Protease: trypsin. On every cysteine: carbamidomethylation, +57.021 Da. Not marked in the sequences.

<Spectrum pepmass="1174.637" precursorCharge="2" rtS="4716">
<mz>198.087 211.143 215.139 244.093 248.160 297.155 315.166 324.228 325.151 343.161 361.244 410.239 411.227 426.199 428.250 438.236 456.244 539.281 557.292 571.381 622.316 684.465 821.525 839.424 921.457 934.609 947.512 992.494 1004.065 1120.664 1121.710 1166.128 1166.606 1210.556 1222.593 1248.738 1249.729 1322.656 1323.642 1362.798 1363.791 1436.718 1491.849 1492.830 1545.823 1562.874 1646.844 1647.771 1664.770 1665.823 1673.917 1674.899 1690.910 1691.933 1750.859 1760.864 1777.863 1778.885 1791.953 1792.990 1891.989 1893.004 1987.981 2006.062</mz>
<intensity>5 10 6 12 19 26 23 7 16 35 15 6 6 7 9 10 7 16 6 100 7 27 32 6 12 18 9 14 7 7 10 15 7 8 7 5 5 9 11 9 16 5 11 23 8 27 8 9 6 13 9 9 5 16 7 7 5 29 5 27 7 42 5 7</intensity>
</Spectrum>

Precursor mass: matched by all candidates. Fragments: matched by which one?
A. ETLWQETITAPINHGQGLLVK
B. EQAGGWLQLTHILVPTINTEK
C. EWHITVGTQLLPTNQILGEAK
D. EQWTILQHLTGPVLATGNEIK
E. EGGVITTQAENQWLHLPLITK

Selected: E, EGGVITTQAENQWLHLPLITK. The b and y ion matches total 0 for A, 0 for B, 0 for C, 0 for D and 18 for E.

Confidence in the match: secure, 99%
What each peak is:
571.381 → y5
1893.004 → y16
343.161 → b4
821.525 → y7
684.465 → y6
1562.874 → y13
315.166 → a4
248.160 → y2
934.609 → y8
539.281 → b6-H2O
325.151 → b4-H2O
361.244 → y3
1166.128 → parent-NH3++
244.093 → b3
1491.849 → y12
438.236 → b5-H2O
211.143 → int LP
1673.917 → y14-NH3
1647.771 → b15-NH3
1362.798 → y11
428.250 → a5
1210.556 → b12-H2O
1545.823 → y13-NH3
324.228 → int LPL
456.244 → b5
1760.864 → b16-NH3
839.424 → b9-H2O
215.139 → int IT
557.292 → b6
1791.953 → y15
1690.910 → y14
1248.738 → y10
1777.863 → b16